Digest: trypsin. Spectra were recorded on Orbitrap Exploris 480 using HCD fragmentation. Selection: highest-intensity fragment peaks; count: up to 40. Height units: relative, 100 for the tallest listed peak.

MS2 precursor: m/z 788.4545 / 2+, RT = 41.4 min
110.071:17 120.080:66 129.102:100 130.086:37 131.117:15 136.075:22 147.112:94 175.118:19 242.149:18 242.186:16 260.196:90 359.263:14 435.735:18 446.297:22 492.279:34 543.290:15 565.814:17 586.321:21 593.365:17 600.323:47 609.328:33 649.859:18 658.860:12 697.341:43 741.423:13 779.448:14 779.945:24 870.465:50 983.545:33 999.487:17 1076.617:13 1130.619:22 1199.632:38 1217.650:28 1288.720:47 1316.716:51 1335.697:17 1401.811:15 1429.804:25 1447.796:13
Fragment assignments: 120.080 [immonium F]; 129.102 [y1-H2O]; 130.086 [y1-NH3]; 147.112 [y1]; 242.186 [y2-H2O]; 260.196 [y2]; 359.263 [y3]; 435.735 [b7++]; 446.297 [y4]; 492.279 [b8++]; 543.290 [b4]; 565.814 [b9++]; 593.365 [y5]; 600.323 [b10-H2O++]; 609.328 [b10++]; 649.859 [b11-H2O++]; 658.860 [b11++]; 741.423 [b6]; 779.448 [precursor-H2O++]; 779.945 [precursor-NH3++]; 870.465 [b7]; 983.545 [b8]; 1130.619 [b9]; 1199.632 [b10-H2O]; 1217.650 [b10]; 1288.720 [a11]; 1316.716 [b11]; 1401.811 [a12]; 1429.804 [b12]; 1447.796 [y12]
Leading candidate: KREEVVEIFSVLK
Assignment confidence: very high
Modifications: none; Precursor mass error: -5.5 ppm; Matched intensity: 84%; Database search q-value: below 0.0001